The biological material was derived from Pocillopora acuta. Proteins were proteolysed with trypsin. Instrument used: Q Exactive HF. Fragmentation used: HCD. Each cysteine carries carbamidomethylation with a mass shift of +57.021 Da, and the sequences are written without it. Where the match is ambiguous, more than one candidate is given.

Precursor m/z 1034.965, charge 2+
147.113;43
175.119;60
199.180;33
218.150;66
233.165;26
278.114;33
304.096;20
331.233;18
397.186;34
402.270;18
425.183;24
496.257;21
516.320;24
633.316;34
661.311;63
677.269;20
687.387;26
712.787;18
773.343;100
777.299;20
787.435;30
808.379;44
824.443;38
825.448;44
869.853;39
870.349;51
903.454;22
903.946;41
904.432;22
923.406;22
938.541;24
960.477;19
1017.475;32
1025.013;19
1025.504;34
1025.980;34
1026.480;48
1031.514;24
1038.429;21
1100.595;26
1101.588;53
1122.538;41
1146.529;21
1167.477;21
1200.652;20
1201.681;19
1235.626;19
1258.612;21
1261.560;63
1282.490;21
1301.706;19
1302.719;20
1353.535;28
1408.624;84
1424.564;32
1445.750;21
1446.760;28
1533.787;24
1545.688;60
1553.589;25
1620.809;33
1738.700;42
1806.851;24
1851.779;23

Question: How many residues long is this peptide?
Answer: Its length is 19 residues.

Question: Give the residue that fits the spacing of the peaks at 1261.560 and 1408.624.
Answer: The interval measures 147.064 and matches phenylalanine (F), residue mass 147.068.

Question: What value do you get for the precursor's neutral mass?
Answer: The value is 2067.915 Da, the product of (m/z − 1.00728) and 2.

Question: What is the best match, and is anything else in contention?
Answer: GYGFVHFDDEDAAENAIAK (very strong, 99%)

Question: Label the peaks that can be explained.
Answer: 147.113 y(1) | 218.150 y(2) | 278.114 b(3) | 331.233 y(3) | 397.186 a(4) | 402.270 y(4) | 425.183 b(4) | 516.320 y(5) | 633.316 a(6) | 661.311 b(6) | 677.269 b(12)^2 | 712.787 b(13)^2 | 773.343 y(14)^2 | 777.299 b(14)^2 | 787.435 y(8) | 808.379 b(7) | 869.853 b(16)^2 | 870.349 b(16)^2+i | 923.406 b(8) | 1031.514 y(10) | 1038.429 b(9) | 1146.529 y(11) | 1167.477 b(10) | 1261.560 y(12) | 1282.490 b(11) | 1353.535 b(12) | 1408.624 y(13) | 1424.564 b(13) | 1545.688 y(14) | 1738.700 b(16) | 1851.779 b(17)

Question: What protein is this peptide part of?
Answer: Polyadenylate-binding protein (pdam_00018319, A0A3M6U9U0, Pocillopora damicornis), residues 143 to 161 (other genes whose proteins hold it: 1).

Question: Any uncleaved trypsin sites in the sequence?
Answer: Zero.

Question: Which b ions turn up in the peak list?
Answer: b3, b4, b6, b7, b8, b9, b10, b11, b12, b13, b14, b16 and b17.

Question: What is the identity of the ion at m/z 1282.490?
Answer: Ion b(11) is the peak at m/z 1282.490: the first 11 residues (GYGFVHFDDED), charge 1+.